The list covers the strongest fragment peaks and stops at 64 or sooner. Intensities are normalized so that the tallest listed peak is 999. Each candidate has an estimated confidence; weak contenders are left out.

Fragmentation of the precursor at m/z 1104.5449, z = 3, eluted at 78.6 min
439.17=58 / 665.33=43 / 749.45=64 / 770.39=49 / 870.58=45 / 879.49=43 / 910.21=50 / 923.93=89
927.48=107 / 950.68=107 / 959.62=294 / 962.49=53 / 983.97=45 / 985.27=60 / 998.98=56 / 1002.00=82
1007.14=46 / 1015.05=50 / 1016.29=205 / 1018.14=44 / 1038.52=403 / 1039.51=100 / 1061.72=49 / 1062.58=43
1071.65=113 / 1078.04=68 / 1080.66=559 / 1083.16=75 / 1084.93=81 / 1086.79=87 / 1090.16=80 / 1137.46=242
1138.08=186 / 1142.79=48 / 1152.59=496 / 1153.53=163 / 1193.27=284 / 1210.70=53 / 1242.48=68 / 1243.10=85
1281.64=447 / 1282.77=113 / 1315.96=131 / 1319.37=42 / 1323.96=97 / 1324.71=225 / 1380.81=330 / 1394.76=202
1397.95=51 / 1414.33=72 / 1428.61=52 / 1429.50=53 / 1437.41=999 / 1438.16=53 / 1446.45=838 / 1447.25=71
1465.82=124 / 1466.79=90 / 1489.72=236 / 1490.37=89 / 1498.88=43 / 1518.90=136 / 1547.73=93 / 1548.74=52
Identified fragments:
- y3, 439.17
- y5, 665.33
- y8, 1038.52
- y9, 1152.59
- y10, 1281.64
- y11, 1394.76
- y12, 1465.82
- y16(2+), 985.27
- y18(2+), 1084.93
- y19(2+), 1142.79
- y20(2+), 1193.27
- y21(2+), 1243.10
- y23(2+), 1397.95
- y24(2+), 1446.45
- y25(2+), 1489.72
- b8, 927.48
- b16(2+), 923.93
- b17(2+), 959.62
- b18(2+), 1016.29
- b19(2+), 1080.66
- b20(2+), 1137.46
- b23(2+), 1323.96
- b24(2+), 1380.81
- b25(2+), 1437.41
- b26(2+), 1518.90
- b15-H2O(2+), 879.49
- b17-H2O(2+), 950.68
- b18-H2O(2+), 1007.14
- b19-H2O(2+), 1071.65
- y8 isotope, 1039.51
- y9 isotope, 1153.53
- y10 isotope, 1282.77
- y12 isotope, 1466.79
Top hit: GYLSPYFVTDAERM(+15.99)EAALENPYILIYEK
How sure: 0.99
Chemical formula: C153H227N33O47S
Error: +0.6 ppm
Explained intensity: 77%
Cleavages seen: 17 of 27
Neutral mass: 3310.613 Da
Residues whose order the peaks leave open: G1-L3, Y6-F7, A11-E12, R13-A16, P21-I23, E27-K28

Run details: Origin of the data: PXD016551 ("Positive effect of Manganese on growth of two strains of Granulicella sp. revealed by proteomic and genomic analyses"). The sample originates from Granulicella sp. The proteins underwent trypsin digestion. Tandem mass spectra were obtained on LTQ Orbitrap Velos by means of CID fragmentation. Low-resolution MS/MS; allow 0.5 m/z on fragment masses.